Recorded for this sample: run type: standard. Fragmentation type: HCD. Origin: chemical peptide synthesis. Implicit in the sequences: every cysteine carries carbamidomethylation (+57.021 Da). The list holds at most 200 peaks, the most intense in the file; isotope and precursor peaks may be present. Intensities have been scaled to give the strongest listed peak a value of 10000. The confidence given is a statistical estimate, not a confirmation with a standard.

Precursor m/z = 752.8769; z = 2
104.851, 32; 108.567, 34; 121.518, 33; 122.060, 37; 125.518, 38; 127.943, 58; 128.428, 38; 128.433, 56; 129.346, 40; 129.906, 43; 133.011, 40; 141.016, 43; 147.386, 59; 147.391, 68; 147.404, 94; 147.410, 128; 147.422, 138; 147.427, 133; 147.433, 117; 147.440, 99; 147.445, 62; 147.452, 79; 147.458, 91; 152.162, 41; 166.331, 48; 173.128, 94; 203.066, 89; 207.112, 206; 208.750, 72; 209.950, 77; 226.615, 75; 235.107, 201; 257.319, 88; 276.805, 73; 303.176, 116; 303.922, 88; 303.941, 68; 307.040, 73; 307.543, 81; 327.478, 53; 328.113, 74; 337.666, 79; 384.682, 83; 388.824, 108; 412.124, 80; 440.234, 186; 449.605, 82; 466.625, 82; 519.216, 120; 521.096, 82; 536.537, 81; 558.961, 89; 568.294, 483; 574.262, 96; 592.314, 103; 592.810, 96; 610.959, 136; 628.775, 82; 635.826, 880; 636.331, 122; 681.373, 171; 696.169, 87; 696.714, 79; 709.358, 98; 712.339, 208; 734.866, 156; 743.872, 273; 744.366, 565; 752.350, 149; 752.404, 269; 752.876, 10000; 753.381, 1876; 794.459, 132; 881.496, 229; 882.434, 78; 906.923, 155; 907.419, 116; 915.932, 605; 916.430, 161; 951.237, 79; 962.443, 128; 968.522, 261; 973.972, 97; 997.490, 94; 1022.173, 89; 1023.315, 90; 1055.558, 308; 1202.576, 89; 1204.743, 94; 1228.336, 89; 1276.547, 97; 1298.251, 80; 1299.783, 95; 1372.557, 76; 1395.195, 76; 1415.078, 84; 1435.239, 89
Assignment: SFSQSSSLIQHQR (99%)
Calculated mass: 1503.7430 Da
Precursor mass error: -2.5 ppm
Cleavages seen: 11 of 12
Order taken from the database: Q12-R13
Peaks accounted for: 752.876 [precursor^2+] | 753.381 [precursor^2+ M+1] | 635.826 [y11^2+] | 744.366 [precursor-17^2+] | 568.294 [y4] | 1055.558 [y9] | 743.872 [precursor-18^2+] | 968.522 [y8] | 881.496 [y7] | 207.112 [a2] | 235.107 [b2] | 440.234 [y3] | 681.373 [y5] | 794.459 [y6] | 636.331 [y11^2+ M+1] | 519.216 [b5-18] | 303.176 [y2] | 592.314 [y10^2+] | 709.358 [y12^2+] | 592.810 [y10^2+ M+1] | 1202.576 [b11]